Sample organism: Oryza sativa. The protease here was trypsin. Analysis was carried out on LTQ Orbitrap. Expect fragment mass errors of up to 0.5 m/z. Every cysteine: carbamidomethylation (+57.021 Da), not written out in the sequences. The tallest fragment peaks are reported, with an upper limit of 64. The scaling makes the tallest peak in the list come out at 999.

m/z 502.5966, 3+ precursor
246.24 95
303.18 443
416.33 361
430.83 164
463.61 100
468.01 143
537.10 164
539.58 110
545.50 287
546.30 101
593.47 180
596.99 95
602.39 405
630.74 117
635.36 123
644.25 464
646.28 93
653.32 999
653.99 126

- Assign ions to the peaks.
  246.24 -> y2+ +AR, 303.18 -> y3+ +G, 416.33 -> y4+ +L, 545.50 -> y5+ +E, 646.28 -> y6+ +T, 539.58 -> y9++ +HFF, 596.99 -> y10++ +D, 653.32 -> y11++ +L, 430.83 -> b7++, 602.39 -> b10++ +TEL, 630.74 -> b11++ +G, 537.10 -> b9-H2O++, 593.47 -> b10-H2O++, 546.30 -> y5+ iso1

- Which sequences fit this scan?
  1) SLLDHFFTELGAR (99%)

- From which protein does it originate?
  Dynamin-related protein 5A (OsJ_19496, B9FLJ3), residues 586 to 598; the same sequence is also encoded elsewhere (other genes: 1).